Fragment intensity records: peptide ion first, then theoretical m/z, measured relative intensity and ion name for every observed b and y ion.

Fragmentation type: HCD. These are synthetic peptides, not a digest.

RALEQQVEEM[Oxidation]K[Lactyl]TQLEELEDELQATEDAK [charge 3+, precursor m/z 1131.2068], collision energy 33
    147.113 [56%] y1
    218.150 [51%] y2
    333.177 [29%] y3
    470.272 [45%] b4
    563.267 [61%] y5
    634.304 [88%] y6
    726.389 [34%] b6
    762.363 [80%] y7
    825.458 [100%] b7
    954.500 [48%] b8
    1083.543 [61%] b9
    1119.516 [78%] y10
    1248.559 [42%] y11
    1361.643 [47%] y12
    1490.686 [39%] y13

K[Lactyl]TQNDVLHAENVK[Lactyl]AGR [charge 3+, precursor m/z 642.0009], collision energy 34
    175.119 [29%] y1
    232.140 [7%] y2
    302.171 [22%] b2
    303.178 [13%] y3
    430.230 [5%] b3
    503.294 [22%] y4
    527.275 [54%] y9(2+)
    583.817 [13%] y10(2+)
    602.362 [7%] y5
    633.352 [14%] y11(2+)
    659.299 [6%] b5
    690.865 [12%] y12(2+)
    716.405 [28%] y6
    747.887 [26%] y13(2+)
    811.916 [20%] y14(2+)
    845.448 [42%] y7
    862.440 [47%] y15(2+)
    916.485 [100%] y8
    1053.544 [90%] y9
    1166.628 [46%] y10
    1265.696 [8%] y11
    1494.766 [5%] y13

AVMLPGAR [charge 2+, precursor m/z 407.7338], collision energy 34
    171.113 [36%] b2
    175.119 [24%] y1
    200.619 [13%] y4(2+)
    246.156 [1%] y2
    257.161 [1%] y5(2+)
    302.153 [9%] b3
    303.178 [8%] y3
    400.230 [100%] y4
    513.314 [28%] y5
    644.355 [78%] y6
    743.423 [1%] y7

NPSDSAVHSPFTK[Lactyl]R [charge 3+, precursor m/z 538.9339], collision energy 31
    175.119 [100%] y1
    212.103 [6%] b2
    238.645 [4%] y3(2+)
    360.706 [9%] y5(2+)
    375.235 [1%] y2
    404.222 [5%] y6(2+)
    472.751 [22%] y7(2+)
    476.283 [8%] y3
    557.804 [8%] y9(2+)
    601.320 [10%] y10(2+)
    623.351 [13%] y4
    658.833 [3%] y11(2+)
    702.349 [23%] y12(2+)
    720.404 [31%] y5
    807.436 [27%] y6
    944.495 [3%] y7
    1043.563 [3%] y8
    1316.659 [1%] y11

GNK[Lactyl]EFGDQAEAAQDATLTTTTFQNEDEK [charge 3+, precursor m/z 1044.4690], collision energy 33
    147.113 [12%] y1
    372.188 [100%] b3
    391.182 [31%] y3
    501.230 [44%] b4
    556.249 [16%] y9(2+)
    634.268 [43%] y5
    909.395 [41%] y7
    1010.443 [60%] y8
    1111.490 [60%] y9
    1212.538 [34%] y10
    1313.586 [54%] y11

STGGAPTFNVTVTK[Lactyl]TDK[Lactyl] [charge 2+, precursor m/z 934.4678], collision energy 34
    189.087 [12%] b2
    303.130 [17%] b4
    334.161 [20%] y2
    374.167 [10%] b5
    435.209 [32%] y3
    635.325 [23%] y4
    736.372 [66%] y5
    747.888 [18%] y12(2+)
    835.441 [26%] y6
    936.488 [100%] y7
    1035.557 [33%] y8
    1149.600 [54%] y9
    1296.668 [30%] y10
    1397.716 [20%] y11
    1494.769 [89%] y12

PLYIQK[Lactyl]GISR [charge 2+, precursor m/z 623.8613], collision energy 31
    175.119 [19%] y1
    211.144 [89%] b2
    262.151 [12%] y2
    374.207 [48%] b3
    380.719 [3%] y6(2+)
    432.257 [27%] y4
    437.261 [2%] y7(2+)
    487.292 [8%] b4
    518.793 [2%] y8(2+)
    575.335 [2%] y9(2+)
    615.350 [8%] b5
    632.373 [26%] y5
    760.431 [56%] y6
    815.466 [2%] b6
    872.488 [1%] b7
    873.515 [54%] y7
    985.572 [1%] b8
    1036.579 [100%] y8
    1072.604 [1%] b9
    1149.663 [24%] y9

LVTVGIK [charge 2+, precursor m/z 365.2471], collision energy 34
    147.113 [100%] y1
    213.160 [34%] b2
    260.197 [41%] y2
    314.207 [35%] b3
    317.218 [60%] y3
    413.276 [26%] b4
    416.287 [59%] y4